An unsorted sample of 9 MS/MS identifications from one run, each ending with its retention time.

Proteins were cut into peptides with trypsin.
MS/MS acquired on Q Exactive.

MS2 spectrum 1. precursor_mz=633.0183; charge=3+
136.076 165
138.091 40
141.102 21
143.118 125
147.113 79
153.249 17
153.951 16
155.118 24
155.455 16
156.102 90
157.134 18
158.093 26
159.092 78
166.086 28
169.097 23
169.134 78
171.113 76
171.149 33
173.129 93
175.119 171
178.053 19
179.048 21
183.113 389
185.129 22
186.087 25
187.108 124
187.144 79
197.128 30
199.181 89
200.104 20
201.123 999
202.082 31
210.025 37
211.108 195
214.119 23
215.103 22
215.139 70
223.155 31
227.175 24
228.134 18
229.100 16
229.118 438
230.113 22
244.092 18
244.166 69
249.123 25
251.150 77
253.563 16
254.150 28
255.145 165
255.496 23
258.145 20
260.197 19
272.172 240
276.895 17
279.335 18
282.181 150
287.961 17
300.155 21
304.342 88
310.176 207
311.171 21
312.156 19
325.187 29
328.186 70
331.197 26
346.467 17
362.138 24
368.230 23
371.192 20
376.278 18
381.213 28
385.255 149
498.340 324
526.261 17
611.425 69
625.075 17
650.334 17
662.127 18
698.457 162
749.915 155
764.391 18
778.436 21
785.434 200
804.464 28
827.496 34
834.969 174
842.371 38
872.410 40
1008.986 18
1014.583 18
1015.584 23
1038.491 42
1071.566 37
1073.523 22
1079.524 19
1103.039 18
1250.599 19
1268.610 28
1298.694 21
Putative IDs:
  EVVAGTIRDEESIILPR 0.99
Fragment ions:
201.12: a2
229.12: b2
498.34: y4
272.17: y2
310.18: b3-18
785.43: y14^2
211.11: b2-18
834.97: y15^2
175.12: y1
255.15: y2-17
698.46: y6
749.92: y13^2
385.26: y3
143.12: internal-VA-28
199.18: internal-II-28
187.14: internal-TI-28
171.11: internal-VA
215.14: internal-TI
328.19: b3
611.43: y5
1071.57: y9
827.50: y7
197.13: internal-TI-18
381.21: b4-18
1268.61: b12-18
158.09: y1-17
227.18: internal-II
368.23: y3-17
230.11: internal-AGT
228.13: internal-VAG
Retention time: 72.9 min

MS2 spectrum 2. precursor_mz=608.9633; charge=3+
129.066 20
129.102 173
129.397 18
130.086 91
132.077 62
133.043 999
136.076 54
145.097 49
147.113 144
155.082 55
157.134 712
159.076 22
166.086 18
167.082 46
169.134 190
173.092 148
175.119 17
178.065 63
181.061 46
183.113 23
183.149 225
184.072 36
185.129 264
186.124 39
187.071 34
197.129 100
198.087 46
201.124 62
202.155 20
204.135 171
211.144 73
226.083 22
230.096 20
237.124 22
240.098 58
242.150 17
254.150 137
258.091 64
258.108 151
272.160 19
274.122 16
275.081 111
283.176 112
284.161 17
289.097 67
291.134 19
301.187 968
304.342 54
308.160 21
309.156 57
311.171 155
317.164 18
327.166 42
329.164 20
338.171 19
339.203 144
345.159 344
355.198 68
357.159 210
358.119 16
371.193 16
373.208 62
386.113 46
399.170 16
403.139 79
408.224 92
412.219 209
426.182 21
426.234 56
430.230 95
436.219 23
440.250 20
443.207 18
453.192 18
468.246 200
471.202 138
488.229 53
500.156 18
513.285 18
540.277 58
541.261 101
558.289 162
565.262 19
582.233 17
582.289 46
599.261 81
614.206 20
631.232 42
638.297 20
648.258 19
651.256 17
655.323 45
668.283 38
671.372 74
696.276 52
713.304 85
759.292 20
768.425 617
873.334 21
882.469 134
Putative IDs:
  AIC(+57.02)PVNC(+57.02)QNPIQEPGK 0.99
Fragment ions:
133.04: immonium C(cam)
301.19: y3
157.13: a2
768.43: y7
345.16: b3
185.13: b2
183.15: internal-PI-28
357.16: internal-C(+57.02)PV
412.22: y4-18
468.25: internal-PIQE
169.13: internal-PV-28
129.10: y1-18
204.14: y2
558.29: y5
311.17: internal-PVN
258.11: internal-QE
339.20: internal-PIQ
147.11: y1
471.20: internal-C(+57.02)PVN
882.47: y8
283.18: y3-18
275.08: internal-NC(+57.02)
541.26: y5-17
197.13: internal-PV
430.23: y4
130.09: y1-17
713.30: internal-PVNC(+57.02)QN
599.26: internal-PVNC(+57.02)Q
403.14: internal-NC(+57.02)Q
671.37: y6
211.14: internal-PI
289.10: internal-C(+57.02)Q
258.09: internal-C(+57.02)P
540.28: y5-18
240.10: internal-QE-18
155.08: internal-PG
655.32: b6
186.12: y2-18
230.10: internal-C(+57.02)P-28
638.30: b6-17
317.16: a3
284.16: y3-17
242.15: internal-IQ
274.12: internal-IC(+57.02)
371.19: internal-IQE
Retention time: 51.0 min

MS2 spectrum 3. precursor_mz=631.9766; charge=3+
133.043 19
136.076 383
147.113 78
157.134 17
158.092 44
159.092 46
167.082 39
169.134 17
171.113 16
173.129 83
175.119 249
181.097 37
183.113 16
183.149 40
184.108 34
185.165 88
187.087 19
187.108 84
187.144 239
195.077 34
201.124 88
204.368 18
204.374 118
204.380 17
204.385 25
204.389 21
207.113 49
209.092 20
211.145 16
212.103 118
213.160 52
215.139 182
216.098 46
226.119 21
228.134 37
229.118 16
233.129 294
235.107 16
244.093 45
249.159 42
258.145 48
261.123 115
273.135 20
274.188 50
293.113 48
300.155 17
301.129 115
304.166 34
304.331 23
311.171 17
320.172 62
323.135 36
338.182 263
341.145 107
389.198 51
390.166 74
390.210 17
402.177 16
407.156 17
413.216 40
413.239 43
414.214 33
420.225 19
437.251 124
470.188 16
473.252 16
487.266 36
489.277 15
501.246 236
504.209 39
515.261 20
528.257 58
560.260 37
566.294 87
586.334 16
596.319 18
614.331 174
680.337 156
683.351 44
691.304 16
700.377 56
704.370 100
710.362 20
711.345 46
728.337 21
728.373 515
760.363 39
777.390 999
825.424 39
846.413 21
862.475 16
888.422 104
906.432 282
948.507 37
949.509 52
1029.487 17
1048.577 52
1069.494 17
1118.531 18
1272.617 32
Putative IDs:
  SLHYINPYEPNEYVR 0.99
Fragment ions:
777.39: y6
728.37: b6
136.08: immonium Y
233.13: internal-PY-28
906.43: y7
338.18: b3
175.12: y1
501.25: b4
614.33: b5
680.34: y5
437.25: y3
212.10: internal-NP
301.13: internal-HY
261.12: internal-PY
341.15: internal-EPN
888.42: y7-18
201.12: b2
566.29: y4
173.13: a2
390.17: internal-PYE
320.17: b3-18
528.26: internal-HYIN
700.38: a6
389.20: y6^2
274.19: y2
293.11: internal-YE
711.35: b6-17
216.10: internal-NE-28
244.09: internal-NE
158.09: y1-17
413.22: b7^2
825.42: b7
760.36: y6-17
504.21: internal-NPYE
228.13: internal-IN
323.14: internal-EPN-18
184.11: internal-NP-28
414.21: internal-LHY
710.36: b6-18
273.14: internal-HY-28
420.23: y3-17
596.32: b5-18
407.16: internal-NEY
1069.49: y8
470.19: internal-EPNE
473.25: a4
586.33: a5
183.11: b2-18
Retention time: 62.9 min

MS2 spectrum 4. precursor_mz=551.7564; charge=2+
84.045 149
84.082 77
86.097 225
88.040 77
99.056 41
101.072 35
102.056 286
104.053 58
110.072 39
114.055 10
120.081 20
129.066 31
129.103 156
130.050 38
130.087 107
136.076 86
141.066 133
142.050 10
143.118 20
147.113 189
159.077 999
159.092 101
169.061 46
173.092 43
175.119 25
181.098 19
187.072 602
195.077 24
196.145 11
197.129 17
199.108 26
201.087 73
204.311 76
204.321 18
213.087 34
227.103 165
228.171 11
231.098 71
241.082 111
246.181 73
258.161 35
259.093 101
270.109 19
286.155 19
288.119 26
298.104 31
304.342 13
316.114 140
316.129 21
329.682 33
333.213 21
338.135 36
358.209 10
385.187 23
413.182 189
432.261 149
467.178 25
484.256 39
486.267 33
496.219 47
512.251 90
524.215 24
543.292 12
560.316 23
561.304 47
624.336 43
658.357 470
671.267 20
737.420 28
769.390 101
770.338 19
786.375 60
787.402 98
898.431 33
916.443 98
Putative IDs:
  DAEEPEWVK 0.99
Fragment ions:
159.08: a2
187.07: b2
658.36: y5
102.06: immonium E
147.11: y1
413.18: internal-PEW
227.10: internal-EP
129.10: y1-18
84.05: immonium E-18
432.26: y3
316.11: b3
241.08: internal-EE-18
130.09: y1-17
159.09: immonium W
769.39: y6-18
259.09: internal-EE
787.40: y6
916.44: y7
512.25: internal-PEWV
84.08: immonium K-17
88.04: a1
246.18: y2
201.09: internal-AE
231.10: internal-EE-28
561.30: y4
169.06: b2-18
173.09: internal-AE-28
258.16: internal-WV-28
898.43: y7-18
329.68: y5^2
298.10: b3-18
199.11: internal-EP-28
288.12: a3
316.13: internal-EW
286.16: internal-WV
543.29: y4-18
228.17: y2-18
Retention time: 50.2 min

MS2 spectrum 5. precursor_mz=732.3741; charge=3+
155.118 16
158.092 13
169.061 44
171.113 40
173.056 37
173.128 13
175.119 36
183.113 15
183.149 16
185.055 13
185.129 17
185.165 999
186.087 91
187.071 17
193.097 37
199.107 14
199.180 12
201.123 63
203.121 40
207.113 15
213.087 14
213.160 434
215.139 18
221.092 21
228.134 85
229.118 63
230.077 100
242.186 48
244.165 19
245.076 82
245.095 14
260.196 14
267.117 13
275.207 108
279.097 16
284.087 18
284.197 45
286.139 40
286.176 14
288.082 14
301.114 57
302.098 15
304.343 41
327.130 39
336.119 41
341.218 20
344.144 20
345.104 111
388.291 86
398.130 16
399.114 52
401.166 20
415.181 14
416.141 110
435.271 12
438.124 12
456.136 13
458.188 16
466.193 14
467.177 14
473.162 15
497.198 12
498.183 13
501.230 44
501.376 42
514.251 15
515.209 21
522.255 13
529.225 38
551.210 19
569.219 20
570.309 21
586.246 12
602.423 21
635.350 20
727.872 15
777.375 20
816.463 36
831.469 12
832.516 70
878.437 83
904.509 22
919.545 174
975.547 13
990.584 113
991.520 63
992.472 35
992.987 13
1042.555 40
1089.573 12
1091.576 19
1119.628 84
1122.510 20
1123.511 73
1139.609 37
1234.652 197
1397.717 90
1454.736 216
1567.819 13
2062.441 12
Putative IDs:
  IVANDDLGYDEASTETLLKK 0.99
Fragment ions:
185.17: a2
213.16: b2
1454.74: y13
1234.65: y11
919.55: y8
990.58: y9
345.10: internal-NDD
416.14: internal-ANDD
275.21: y2
230.08: internal-ND
186.09: internal-AN
1397.72: y12
388.29: y3
1119.63: y10
245.08: internal-DE
832.52: y7
229.12: internal-DL
201.12: internal-DL-28
301.11: internal-AND
242.19: internal-LK
284.20: b3
501.38: y4
336.12: internal-GYD
171.11: internal-VA
286.14: internal-DLG
193.10: internal-GY-28
221.09: internal-GY
602.42: y5
401.17: internal-DDLG
344.14: internal-DDL
215.14: internal-TL
279.10: internal-YD
458.19: internal-NDDL
727.87: y13^2
158.09: internal-AN-28
1567.82: y14
Retention time: 67.5 min

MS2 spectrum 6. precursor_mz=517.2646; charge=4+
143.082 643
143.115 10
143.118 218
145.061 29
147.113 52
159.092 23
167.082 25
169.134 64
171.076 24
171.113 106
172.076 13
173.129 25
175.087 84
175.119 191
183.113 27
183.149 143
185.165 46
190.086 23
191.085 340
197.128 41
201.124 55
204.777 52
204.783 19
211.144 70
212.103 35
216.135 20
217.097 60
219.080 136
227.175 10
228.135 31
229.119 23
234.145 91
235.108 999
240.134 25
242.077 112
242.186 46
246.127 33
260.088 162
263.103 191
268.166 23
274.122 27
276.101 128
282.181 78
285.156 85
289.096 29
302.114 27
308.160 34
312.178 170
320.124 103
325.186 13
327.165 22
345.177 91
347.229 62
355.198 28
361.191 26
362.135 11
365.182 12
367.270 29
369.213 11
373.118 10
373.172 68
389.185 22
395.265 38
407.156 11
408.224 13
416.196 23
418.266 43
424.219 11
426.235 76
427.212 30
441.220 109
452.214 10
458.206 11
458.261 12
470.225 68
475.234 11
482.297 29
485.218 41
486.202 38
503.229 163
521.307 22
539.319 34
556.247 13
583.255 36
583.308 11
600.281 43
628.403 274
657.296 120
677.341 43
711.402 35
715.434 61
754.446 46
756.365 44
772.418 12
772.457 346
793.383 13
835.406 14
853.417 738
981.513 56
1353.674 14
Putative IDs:
  SMGLNPLGSDLKPVTDEHR 0.99
Fragment ions:
853.42: y7
191.09: a2
175.12: y1
312.18: y2
503.23: b5
260.09: internal-GSD
219.08: b2
276.10: b3
657.30: y5
242.08: internal-GSD-18
441.22: y3
285.16: internal-GLN
373.17: internal-LGSD
470.23: internal-PLGSD
981.51: y8
756.37: y6
677.34: y12^2
600.28: b6
485.22: b5-18
486.20: b5-17
583.26: b6-17
427.21: y7^2
355.20: internal-PLGS
361.19: a4
268.17: internal-PLG
416.20: internal-MGLN
389.19: b4
1353.67: y12
835.41: y7-18
325.19: internal-LNP
556.25: y4
583.31: internal-PLGSDL
475.23: a5
Retention time: 62.7 min

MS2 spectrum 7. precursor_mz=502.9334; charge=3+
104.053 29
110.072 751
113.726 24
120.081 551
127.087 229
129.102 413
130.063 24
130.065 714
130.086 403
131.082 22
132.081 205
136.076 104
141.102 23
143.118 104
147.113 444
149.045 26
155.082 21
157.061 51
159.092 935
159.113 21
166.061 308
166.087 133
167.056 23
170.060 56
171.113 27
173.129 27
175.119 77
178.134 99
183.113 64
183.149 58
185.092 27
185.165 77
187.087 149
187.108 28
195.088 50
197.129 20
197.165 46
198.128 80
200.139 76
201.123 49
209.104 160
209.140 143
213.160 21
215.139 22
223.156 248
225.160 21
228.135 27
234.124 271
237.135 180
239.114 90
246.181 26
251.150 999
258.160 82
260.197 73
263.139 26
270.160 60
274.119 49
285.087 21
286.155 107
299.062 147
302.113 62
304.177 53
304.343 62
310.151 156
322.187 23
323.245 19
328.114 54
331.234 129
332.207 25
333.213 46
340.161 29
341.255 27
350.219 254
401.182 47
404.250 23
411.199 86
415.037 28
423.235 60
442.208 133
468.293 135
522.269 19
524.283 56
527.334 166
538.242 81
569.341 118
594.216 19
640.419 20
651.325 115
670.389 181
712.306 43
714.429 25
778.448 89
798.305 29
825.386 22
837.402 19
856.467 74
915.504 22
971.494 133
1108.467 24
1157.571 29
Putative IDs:
  LHVWDWTTHALK 0.99
Fragment ions:
251.15: b2
159.09: immonium W
110.07: immonium H
147.11: y1
129.10: y1-18
130.09: y1-17
350.22: b3
223.16: a2
670.39: y6
237.14: internal-HV
209.10: internal-HA
310.15: internal-THA
209.14: internal-HV-28
468.29: y4
971.49: y8
331.23: y3
569.34: y5
651.33: b5
286.16: internal-VW
239.11: internal-TH
411.20: internal-TTHA
258.16: internal-VW-28
538.24: internal-HVWD
856.47: y7
260.20: y2
302.11: internal-WD
423.24: internal-THAL
274.12: internal-WD-28
401.18: internal-VWD
340.16: internal-TTH
1157.57: y9
332.21: b3-18
322.19: internal-HAL
837.40: b6
Retention time: 71.0 min

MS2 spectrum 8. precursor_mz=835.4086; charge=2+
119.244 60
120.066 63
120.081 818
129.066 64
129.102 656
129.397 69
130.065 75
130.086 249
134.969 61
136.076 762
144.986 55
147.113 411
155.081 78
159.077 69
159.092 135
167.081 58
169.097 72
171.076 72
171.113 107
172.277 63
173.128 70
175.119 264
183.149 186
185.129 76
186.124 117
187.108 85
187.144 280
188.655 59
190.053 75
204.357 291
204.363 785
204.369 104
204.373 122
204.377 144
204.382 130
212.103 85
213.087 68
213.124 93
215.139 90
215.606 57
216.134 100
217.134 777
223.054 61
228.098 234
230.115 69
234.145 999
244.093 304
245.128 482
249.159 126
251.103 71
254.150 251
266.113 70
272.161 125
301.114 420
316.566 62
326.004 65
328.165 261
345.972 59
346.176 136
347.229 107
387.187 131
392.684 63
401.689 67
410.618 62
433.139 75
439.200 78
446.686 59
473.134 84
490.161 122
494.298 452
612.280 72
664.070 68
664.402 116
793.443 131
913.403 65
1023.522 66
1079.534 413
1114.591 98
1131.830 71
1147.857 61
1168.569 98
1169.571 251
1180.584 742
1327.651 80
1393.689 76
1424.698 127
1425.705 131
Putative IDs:
  GSTPFTGNDEGIFISK 0.99
Fragment ions:
234.15: y2
120.08: immonium F
1180.58: y11
129.10: y1-18
494.30: y4
1079.53: y10
147.11: y1
328.17: internal-TPF-18
130.09: y1-17
228.10: b3-18
346.18: internal-TPF
1425.71: y13 M+1
793.44: y7
1424.70: y13
664.40: y6
347.23: y3
216.13: y2-18
1327.65: y12
Retention time: 71.8 min

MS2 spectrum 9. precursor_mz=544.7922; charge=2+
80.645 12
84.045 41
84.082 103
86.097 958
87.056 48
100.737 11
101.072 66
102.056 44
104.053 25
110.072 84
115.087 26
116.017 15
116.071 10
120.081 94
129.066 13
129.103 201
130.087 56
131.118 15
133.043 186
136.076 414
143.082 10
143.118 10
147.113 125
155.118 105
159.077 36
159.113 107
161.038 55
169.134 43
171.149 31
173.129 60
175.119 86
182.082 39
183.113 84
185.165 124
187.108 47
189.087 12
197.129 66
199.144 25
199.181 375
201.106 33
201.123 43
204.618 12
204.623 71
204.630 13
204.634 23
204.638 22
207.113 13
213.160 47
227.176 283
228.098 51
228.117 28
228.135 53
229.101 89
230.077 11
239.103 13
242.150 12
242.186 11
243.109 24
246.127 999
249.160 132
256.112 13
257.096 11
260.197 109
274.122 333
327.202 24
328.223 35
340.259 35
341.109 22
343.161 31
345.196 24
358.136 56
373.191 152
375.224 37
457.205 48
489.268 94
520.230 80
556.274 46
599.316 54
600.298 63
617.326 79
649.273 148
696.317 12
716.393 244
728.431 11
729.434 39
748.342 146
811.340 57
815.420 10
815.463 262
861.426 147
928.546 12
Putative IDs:
  C(+57.02)LVVQNDLK 0.99
Fragment ions:
246.13: a2
86.10: immonium L/I
274.12: b2
815.46: y7
716.39: y6
129.10: y1-18
133.04: a1
373.19: b3
147.11: y1
185.17: internal-LV-28
260.20: y2
84.08: immonium K-17
489.27: y4
617.33: y5
101.07: immonium Q
600.30: y5-17
130.09: y1-17
358.14: internal-QND
599.32: y5-18
228.14: internal-VQ
87.06: immonium N
457.21: internal-VQND
213.16: internal-LV
84.05: immonium Q-17
375.22: y3
171.15: internal-VV-28
343.16: internal-NDL
199.14: internal-VV
345.20: a3
243.11: internal-QN
327.20: internal-VVQ
256.11: b2-18
928.55: y8
230.08: internal-ND
242.19: y2-18
Retention time: 47.9 min